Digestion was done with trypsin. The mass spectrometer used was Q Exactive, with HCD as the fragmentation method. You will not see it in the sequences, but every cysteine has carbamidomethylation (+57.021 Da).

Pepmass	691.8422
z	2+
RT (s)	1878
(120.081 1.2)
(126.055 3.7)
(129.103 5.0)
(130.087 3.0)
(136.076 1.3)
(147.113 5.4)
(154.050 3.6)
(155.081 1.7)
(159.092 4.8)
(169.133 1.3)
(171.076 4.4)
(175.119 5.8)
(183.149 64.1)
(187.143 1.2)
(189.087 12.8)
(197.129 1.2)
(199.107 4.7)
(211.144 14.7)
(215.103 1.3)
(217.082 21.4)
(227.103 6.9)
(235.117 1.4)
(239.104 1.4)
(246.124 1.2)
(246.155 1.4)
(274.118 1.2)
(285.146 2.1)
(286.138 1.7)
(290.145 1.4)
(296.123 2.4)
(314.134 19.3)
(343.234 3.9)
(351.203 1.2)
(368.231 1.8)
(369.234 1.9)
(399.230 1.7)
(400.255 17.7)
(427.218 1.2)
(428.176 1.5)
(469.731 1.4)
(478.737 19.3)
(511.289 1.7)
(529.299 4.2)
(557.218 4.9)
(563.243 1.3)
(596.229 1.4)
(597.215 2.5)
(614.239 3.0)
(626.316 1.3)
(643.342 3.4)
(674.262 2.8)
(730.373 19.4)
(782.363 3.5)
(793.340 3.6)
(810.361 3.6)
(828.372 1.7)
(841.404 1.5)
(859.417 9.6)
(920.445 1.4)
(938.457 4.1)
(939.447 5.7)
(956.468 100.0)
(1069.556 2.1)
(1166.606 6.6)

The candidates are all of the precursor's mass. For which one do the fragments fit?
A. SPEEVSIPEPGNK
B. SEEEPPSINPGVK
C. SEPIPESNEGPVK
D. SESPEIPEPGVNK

SEPIPESNEGPVK, candidate C.

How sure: high
Matched peaks:
| m/z | ion |
|---|---|
| 129.103 | y1-H2O |
| 130.087 | y1-NH3 |
| 147.113 | y1 |
| 155.081 | internal GP |
| 169.133 | internal PV-CO |
| 183.149 | internal PI-CO |
| 189.087 | a2 |
| 197.129 | internal PV |
| 199.107 | internal EP-CO |
| 211.144 | internal PI |
| 217.082 | b2 |
| 227.103 | internal EP |
| 286.138 | a3 |
| 296.123 | b3-H2O |
| 314.134 | b3 |
| 343.234 | y3 |
| 400.255 | y4 |
| 427.218 | b4 |
| 428.176 | internal PESN |
| 469.731 | y9-H2O^2+ |
| 478.737 | y9^2+ |
| 511.289 | y5-H2O |
| 529.299 | y5 |
| 557.218 | internal PESNE |
| 614.239 | internal PESNEG |
| 626.316 | y6-NH3 |
| 643.342 | y6 |
| 730.373 | y7 |
| 841.404 | y8-H2O |
| 859.417 | y8 |
| 938.457 | y9-H2O |
| 939.447 | y9-NH3 |
| 956.468 | y9 |
| 1069.556 | y10 |
| 1166.606 | y11 |